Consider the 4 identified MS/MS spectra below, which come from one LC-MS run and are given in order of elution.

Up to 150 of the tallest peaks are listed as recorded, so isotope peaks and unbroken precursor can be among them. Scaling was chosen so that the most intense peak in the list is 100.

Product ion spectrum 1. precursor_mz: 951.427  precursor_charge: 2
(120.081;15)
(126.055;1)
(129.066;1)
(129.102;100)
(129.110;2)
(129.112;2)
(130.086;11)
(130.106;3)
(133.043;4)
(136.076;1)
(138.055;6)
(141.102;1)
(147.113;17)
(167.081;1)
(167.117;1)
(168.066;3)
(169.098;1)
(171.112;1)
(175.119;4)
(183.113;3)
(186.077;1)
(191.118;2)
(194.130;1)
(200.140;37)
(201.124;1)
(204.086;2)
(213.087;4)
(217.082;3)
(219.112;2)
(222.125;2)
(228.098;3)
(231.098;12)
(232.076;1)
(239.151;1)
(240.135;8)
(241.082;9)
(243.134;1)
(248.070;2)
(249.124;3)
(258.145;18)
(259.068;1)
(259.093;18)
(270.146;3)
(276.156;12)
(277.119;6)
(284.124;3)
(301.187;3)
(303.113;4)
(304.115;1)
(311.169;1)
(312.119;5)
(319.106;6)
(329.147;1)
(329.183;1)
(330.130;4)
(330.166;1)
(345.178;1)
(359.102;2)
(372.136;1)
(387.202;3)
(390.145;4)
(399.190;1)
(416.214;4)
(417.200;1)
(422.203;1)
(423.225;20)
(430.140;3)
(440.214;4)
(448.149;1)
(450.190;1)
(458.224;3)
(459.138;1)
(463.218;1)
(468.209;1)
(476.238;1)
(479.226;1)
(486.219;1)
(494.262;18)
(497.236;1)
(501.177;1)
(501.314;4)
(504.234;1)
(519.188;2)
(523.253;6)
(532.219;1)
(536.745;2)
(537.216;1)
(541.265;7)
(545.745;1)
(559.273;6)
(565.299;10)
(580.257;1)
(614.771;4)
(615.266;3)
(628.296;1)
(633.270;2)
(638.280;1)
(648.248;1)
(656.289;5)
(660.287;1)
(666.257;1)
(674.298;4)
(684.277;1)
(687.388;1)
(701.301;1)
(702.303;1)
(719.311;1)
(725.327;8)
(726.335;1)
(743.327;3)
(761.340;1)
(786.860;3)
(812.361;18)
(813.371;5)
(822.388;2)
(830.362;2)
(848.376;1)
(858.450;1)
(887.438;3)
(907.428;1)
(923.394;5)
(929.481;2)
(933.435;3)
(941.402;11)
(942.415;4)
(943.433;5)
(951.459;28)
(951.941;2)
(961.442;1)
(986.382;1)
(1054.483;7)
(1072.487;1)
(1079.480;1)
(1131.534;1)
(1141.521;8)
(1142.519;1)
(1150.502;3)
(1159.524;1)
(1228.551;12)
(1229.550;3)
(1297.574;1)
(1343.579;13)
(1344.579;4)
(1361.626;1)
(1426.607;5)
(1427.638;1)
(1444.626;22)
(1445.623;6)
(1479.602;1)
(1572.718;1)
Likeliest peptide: EEAKTDSSLESC[Carbamidomethyl]AAFEK (prob. 99%)
Modifications: carbamidomethylation on C12; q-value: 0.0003; Source protein: Methyl-accepting chemotaxis protein (TDE_2549, Q73JZ0); Taxon: Treponema denticola
Peak annotations: 120.081 -> Imm-F | 129.102 -> y1-H2O | 130.086 -> y1-NH3 | 133.043 -> Imm-C(cam) | 147.113 -> y1 | 183.113 -> int. SL-H2O | 191.118 -> int. AF-CO | 200.140 -> int. AK | 201.124 -> int. SL | 217.082 -> int. TD | 219.112 -> int. AF | 231.098 -> a2 | 232.076 -> int. C[Carbamidomethyl]A | 241.082 -> b2-H2O | 243.134 -> int. LE | 248.070 -> int. SC[Carbamidomethyl] | 249.124 -> int. FE-CO | 258.145 -> y2-H2O | 259.093 -> b2 | 276.156 -> y2 | 277.119 -> int. FE | 301.187 -> int. AKT | 303.113 -> int. C[Carbamidomethyl]AA | 304.115 -> int. TDS | 311.169 -> int. EAK-H2O | 312.119 -> b3-H2O | 319.106 -> int. SC[Carbamidomethyl]A | 329.183 -> int. EAK | 330.130 -> b3 | 330.166 -> int. SLE | 345.178 -> int. KTD | 390.145 -> int. SC[Carbamidomethyl]AA | 416.214 -> int. AKTD | 417.200 -> int. SSLE | 423.225 -> y3 | 440.214 -> b4-H2O | 448.149 -> int. ESC[Carbamidomethyl]A | 458.224 -> b4 | 494.262 -> y4 | 536.745 -> b10-H2O 2+ | 541.265 -> b5-H2O | 545.745 -> b10 2+ | 559.273 -> b5 | 565.299 -> y5 | 580.257 -> b11-H2O 2+ | 656.289 -> b6-H2O | 674.298 -> b6 | 725.327 -> y6 | 726.335 -> y6 isotope | 743.327 -> b7-H2O | 761.340 -> b7 | 786.860 -> y14 2+ | 812.361 -> y7 | 813.371 -> y7 isotope | 822.388 -> y15 2+ | 830.362 -> b8-H2O | 923.394 -> y8-H2O | 941.402 -> y8 | 943.433 -> b9-H2O | 961.442 -> b9 | 1054.483 -> y9 | 1072.487 -> b10-H2O | 1141.521 -> y10 | 1142.519 -> y10 isotope | 1159.524 -> b11-H2O | 1228.551 -> y11 | 1229.550 -> y11 isotope | 1343.579 -> y12 | 1344.579 -> y12 isotope | 1426.607 -> y13-H2O | 1444.626 -> y13 | 1445.623 -> y13 isotope | 1572.718 -> y14

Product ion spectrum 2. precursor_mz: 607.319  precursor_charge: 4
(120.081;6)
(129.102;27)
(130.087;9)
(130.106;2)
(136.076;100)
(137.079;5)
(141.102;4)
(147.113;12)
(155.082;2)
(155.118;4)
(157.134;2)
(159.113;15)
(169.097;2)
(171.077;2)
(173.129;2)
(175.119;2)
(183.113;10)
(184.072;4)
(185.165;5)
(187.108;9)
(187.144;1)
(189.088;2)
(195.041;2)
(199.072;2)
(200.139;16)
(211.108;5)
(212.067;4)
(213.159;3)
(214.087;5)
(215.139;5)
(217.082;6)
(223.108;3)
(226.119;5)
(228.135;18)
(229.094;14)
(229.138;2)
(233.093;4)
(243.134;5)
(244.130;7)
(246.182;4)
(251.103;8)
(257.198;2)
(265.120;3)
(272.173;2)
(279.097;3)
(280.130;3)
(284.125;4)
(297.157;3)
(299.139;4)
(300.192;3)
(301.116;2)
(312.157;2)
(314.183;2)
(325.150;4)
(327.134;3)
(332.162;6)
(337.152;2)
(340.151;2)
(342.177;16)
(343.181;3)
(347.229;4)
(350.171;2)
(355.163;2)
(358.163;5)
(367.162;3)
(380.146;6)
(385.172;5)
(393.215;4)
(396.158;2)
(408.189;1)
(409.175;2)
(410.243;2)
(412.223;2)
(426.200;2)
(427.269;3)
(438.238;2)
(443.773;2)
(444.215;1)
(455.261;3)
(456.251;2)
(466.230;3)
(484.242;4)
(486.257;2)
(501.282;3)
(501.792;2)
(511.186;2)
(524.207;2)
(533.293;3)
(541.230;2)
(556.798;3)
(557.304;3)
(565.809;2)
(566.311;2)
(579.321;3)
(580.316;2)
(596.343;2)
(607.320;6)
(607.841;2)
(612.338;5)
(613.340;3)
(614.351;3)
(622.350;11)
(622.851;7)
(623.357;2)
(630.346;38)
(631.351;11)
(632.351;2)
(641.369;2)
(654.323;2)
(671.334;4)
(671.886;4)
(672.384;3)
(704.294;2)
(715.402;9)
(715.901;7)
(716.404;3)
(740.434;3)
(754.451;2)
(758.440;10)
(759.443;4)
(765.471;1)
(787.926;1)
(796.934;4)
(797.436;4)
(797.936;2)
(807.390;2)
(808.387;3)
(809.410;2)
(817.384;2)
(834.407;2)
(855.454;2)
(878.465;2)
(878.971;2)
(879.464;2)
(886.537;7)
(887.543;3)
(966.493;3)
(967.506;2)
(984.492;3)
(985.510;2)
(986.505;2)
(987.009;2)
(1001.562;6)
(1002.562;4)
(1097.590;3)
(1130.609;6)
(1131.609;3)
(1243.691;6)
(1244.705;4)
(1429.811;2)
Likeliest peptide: INNITDYYSVLEDKKPGETVK (prob. 99%)
Modifications: none; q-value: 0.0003; Source protein: Trypsin domain/PDZ domain protein (htrA-1, Q73L99); Taxon: Treponema denticola
Peak annotations: 129.102 -> y1-H2O | 130.087 -> y1-NH3 | 130.106 -> y1-H2O isotope | 136.076 -> Imm-Y | 137.079 -> Imm-Y isotope | 147.113 -> y1 | 155.082 -> int. PG | 159.113 -> int. SV-CO | 169.097 -> int. SV-H2O | 185.165 -> int. VL-CO | 187.108 -> int. SV | 187.144 -> int. IT-CO | 189.088 -> int. TD-CO | 199.072 -> int. TD-H2O | 200.139 -> a2 | 211.108 -> b2-NH3 | 213.159 -> int. VL | 215.139 -> int. IT | 217.082 -> int. TD | 223.108 -> int. YS-CO | 228.135 -> b2 | 229.094 -> int. NN | 229.138 -> b2 isotope | 233.093 -> int. YS-H2O | 243.134 -> int. LE | 244.130 -> int. DK | 246.182 -> y2 | 251.103 -> int. YS | 257.198 -> int. KK | 279.097 -> int. DY | 284.125 -> int. PGE | 299.139 -> int. YY-CO | 300.192 -> int. SVL | 314.183 -> a3 | 325.150 -> b3-NH3 | 327.134 -> int. YY | 332.162 -> int. YSV-H2O | 340.151 -> int. LED-H2O | 342.177 -> b3 | 343.181 -> b3 isotope | 347.229 -> y3 | 350.171 -> int. YSV | 358.163 -> int. LED | 380.146 -> int. TDY | 385.172 -> int. PGET | 412.223 -> int. KPGE | 427.269 -> a4 | 438.238 -> b4-NH3 | 443.773 -> y8 2+ | 455.261 -> b4 | 484.242 -> int. PGETV | 486.257 -> int. LEDK | 501.282 -> y9 2+ | 533.293 -> y5 | 556.798 -> y10-H2O 2+ | 557.304 -> y10-H2O 2+ isotope | 565.809 -> y10 2+ | 566.311 -> y10 2+ isotope | 607.320 -> precursor 4+ | 612.338 -> y6-H2O | 613.340 -> y6-H2O isotope | 622.350 -> y11 2+ | 622.851 -> y11 2+ isotope | 623.357 -> y11 2+ 2nd isotope | 630.346 -> y6 | 631.351 -> y6 isotope | 632.351 -> y6 2nd isotope | 671.334 -> b6 | 671.886 -> y12 2+ | 672.384 -> y12 2+ isotope | 715.402 -> y13 2+ | 715.901 -> y13 2+ isotope | 716.404 -> y13 2+ 2nd isotope | 740.434 -> y7-H2O | 758.440 -> y7 | 759.443 -> y7 isotope | 787.926 -> y14-H2O 2+ | 796.934 -> y14 2+ | 797.436 -> y14 2+ isotope | 797.936 -> y14 2+ 2nd isotope | 817.384 -> b7-NH3 | 834.407 -> b7 | 878.465 -> y15 2+ | 878.971 -> y15 2+ isotope | 886.537 -> y8 | 887.543 -> y8 isotope | 986.505 -> y17 2+ | 987.009 -> y17 2+ isotope | 1001.562 -> y9 | 1002.562 -> y9 isotope | 1130.609 -> y10 | 1131.609 -> y10 isotope | 1243.691 -> y11 | 1429.811 -> y13

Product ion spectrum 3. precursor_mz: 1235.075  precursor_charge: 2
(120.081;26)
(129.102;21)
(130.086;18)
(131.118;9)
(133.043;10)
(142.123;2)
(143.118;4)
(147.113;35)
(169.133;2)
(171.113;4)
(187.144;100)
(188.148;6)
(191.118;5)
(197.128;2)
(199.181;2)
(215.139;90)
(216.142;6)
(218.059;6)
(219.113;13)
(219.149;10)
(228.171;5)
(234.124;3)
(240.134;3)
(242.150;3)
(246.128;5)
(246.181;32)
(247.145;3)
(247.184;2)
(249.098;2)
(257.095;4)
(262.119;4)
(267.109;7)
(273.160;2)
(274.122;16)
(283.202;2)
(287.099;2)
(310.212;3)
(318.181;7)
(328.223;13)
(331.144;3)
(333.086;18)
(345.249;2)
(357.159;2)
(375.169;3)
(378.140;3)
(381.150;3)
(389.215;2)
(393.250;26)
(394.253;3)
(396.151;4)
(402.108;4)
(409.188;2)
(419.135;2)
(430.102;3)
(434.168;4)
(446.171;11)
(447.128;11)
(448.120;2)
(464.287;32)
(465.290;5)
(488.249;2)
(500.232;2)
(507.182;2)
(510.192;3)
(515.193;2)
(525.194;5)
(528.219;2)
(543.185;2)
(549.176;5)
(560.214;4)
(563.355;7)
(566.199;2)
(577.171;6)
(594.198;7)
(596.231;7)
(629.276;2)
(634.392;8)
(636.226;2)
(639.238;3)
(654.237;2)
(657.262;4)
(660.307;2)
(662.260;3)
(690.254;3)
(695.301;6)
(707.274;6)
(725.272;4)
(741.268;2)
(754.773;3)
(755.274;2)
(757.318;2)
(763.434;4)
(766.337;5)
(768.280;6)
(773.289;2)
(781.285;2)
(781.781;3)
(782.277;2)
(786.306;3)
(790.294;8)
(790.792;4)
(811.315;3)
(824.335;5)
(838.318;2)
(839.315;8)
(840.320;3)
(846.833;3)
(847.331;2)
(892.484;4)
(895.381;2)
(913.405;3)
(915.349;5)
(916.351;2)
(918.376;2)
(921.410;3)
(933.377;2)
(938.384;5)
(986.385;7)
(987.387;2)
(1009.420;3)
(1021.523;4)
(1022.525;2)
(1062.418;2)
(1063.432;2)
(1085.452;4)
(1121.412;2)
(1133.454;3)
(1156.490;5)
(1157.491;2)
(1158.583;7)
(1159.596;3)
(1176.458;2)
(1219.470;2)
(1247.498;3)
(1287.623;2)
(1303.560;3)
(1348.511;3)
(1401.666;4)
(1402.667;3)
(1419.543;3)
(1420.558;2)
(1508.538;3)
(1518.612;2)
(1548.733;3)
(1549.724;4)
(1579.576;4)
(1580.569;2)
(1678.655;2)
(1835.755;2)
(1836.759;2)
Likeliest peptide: TIIC[Carbamidomethyl]GDNFFNEHEEEAVAFVK (prob. 99%)
Modifications: carbamidomethylation on C4; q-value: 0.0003; Source protein: Glycine reductase complex selenoprotein GrdB2 (grdB-2, Q73KU8); Taxon: Treponema denticola
Peak annotations: 120.081 -> Imm-F | 129.102 -> y1-H2O | 130.086 -> y1-NH3 | 133.043 -> Imm-C(cam) | 143.118 -> int. AV-CO | 147.113 -> y1 | 171.113 -> int. AV | 187.144 -> a2 | 188.148 -> a2 isotope | 191.118 -> int. AF-CO | 197.128 -> b2-H2O | 215.139 -> b2 | 216.142 -> b2 isotope | 218.059 -> int. C[Carbamidomethyl]G | 219.113 -> int. AF | 219.149 -> int. FV-CO | 228.171 -> y2-H2O | 234.124 -> int. NF-CO | 242.150 -> int. AVA | 246.128 -> int. IC[Carbamidomethyl]-CO | 246.181 -> y2 | 247.145 -> int. FV | 247.184 -> y2 isotope | 249.098 -> int. EH-H2O | 262.119 -> int. NF | 267.109 -> int. EH | 274.122 -> int. IC[Carbamidomethyl] | 287.099 -> int. GDN | 310.212 -> b3-H2O | 318.181 -> int. VAF | 328.223 -> b3 | 331.144 -> int. IC[Carbamidomethyl]G | 333.086 -> int. C[Carbamidomethyl]GD | 378.140 -> int. EHE-H2O | 381.150 -> int. NEH | 393.250 -> y3 | 394.253 -> y3 isotope | 396.151 -> int. EHE | 409.188 -> int. NFF | 434.168 -> int. GDNF | 446.171 -> int. IC[Carbamidomethyl]GD | 447.128 -> int. C[Carbamidomethyl]GDN | 464.287 -> y4 | 465.290 -> y4 isotope | 488.249 -> b4 | 510.192 -> int. NEHE | 525.194 -> int. EHEE | 528.219 -> int. FNEH | 563.355 -> y5 | 634.392 -> y6 | 660.307 -> b6 | 757.318 -> b7-NH3 | 763.434 -> y7 | 892.484 -> y8 | 918.376 -> b15 2+ | 921.410 -> b8 | 1021.523 -> y9 | 1022.525 -> y9 isotope | 1158.583 -> y10 | 1159.596 -> y10 isotope | 1287.623 -> y11 | 1401.666 -> y12 | 1402.667 -> y12 isotope | 1548.733 -> y13 | 1549.724 -> y13 isotope | 1835.755 -> b15 | 1836.759 -> b15 isotope

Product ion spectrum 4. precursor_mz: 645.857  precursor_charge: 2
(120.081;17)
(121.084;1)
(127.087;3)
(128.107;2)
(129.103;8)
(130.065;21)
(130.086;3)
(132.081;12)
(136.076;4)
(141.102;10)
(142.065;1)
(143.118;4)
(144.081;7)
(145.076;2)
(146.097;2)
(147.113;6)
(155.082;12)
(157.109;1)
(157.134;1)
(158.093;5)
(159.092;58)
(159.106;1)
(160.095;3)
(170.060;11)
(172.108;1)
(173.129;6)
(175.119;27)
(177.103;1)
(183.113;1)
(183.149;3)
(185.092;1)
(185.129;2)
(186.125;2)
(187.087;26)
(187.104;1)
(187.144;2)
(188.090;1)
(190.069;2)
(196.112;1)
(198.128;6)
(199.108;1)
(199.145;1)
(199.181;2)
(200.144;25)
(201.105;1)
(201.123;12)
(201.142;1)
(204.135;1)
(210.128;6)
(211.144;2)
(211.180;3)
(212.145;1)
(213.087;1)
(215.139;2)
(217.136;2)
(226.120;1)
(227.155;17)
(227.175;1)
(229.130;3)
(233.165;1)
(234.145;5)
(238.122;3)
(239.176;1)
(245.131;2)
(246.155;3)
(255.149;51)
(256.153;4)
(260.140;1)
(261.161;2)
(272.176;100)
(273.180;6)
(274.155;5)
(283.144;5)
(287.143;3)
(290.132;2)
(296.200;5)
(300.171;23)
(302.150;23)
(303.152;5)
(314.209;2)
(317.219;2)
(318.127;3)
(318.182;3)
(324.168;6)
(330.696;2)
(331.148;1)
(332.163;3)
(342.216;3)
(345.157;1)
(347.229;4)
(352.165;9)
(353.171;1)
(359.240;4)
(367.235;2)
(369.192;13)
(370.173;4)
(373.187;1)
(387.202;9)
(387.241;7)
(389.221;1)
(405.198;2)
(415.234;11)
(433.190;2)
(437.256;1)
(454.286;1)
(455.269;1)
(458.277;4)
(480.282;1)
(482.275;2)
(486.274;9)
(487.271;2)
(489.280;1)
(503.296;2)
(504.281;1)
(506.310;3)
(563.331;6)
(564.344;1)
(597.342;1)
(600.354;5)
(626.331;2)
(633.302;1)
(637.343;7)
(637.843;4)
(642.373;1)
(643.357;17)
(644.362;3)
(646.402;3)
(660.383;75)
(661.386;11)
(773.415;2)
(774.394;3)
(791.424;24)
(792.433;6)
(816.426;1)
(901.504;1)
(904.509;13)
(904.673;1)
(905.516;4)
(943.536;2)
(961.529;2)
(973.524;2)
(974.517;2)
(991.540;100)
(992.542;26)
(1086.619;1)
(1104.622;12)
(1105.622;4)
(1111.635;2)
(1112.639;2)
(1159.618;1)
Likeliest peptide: WISLMPGFLAR (prob. 99%)
Modifications: none; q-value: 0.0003; Source protein: Lipoprotein, putative (TDE_2540, Q73JX3); Taxon: Treponema denticola
Peak annotations: 120.081 -> Imm-F | 121.084 -> Imm-F isotope | 127.087 -> int. PG-CO | 155.082 -> int. PG | 157.109 -> y1-H2O | 157.134 -> int. LA-CO | 158.093 -> y1-NH3 | 159.092 -> Imm-W | 160.095 -> Imm-W isotope | 173.129 -> int. IS-CO | 175.119 -> y1 | 183.113 -> int. IS-H2O | 185.129 -> int. LA | 201.123 -> int. IS | 217.136 -> int. LM-CO | 229.130 -> y2-NH3 | 233.165 -> int. FL-CO | 245.131 -> int. LM | 246.155 -> y2 | 261.161 -> int. FL | 272.176 -> a2 | 273.180 -> a2 isotope | 296.200 -> int. ISL-H2O | 300.171 -> b2 | 302.150 -> int. PGF | 303.152 -> int. PGF isotope | 314.209 -> int. ISL | 318.182 -> int. GFL | 330.696 -> y6 2+ | 332.163 -> int. SLM | 342.216 -> y3-NH3 | 359.240 -> y3 | 369.192 -> b3-H2O | 387.202 -> b3 | 389.221 -> int. GFLA | 415.234 -> int. PGFL | 433.190 -> int. MPGF | 482.275 -> b4-H2O | 486.274 -> int. PGFLA | 489.280 -> y4-NH3 | 506.310 -> y4 | 563.331 -> y5 | 637.343 -> precursor-NH3 2+ | 637.843 -> precursor-NH3 2+ isotope | 643.357 -> y6-NH3 | 644.362 -> y6-NH3 isotope | 660.383 -> y6 | 661.386 -> y6 isotope | 774.394 -> y7-NH3 | 791.424 -> y7 | 792.433 -> y7 isotope | 904.509 -> y8 | 905.516 -> y8 isotope | 973.524 -> y9-H2O | 974.517 -> y9-NH3 | 991.540 -> y9 | 992.542 -> y9 isotope | 1086.619 -> y10-H2O | 1104.622 -> y10 | 1105.622 -> y10 isotope

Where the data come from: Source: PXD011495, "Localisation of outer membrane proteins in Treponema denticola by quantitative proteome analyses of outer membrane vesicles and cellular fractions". Sample source (organism): Treponema denticola ATCC 35405. Conditions of this sample: strain: ATCC 35405. Digest: trypsin. Peptides were fragmented with HCD and the spectra were recorded on Q Exactive.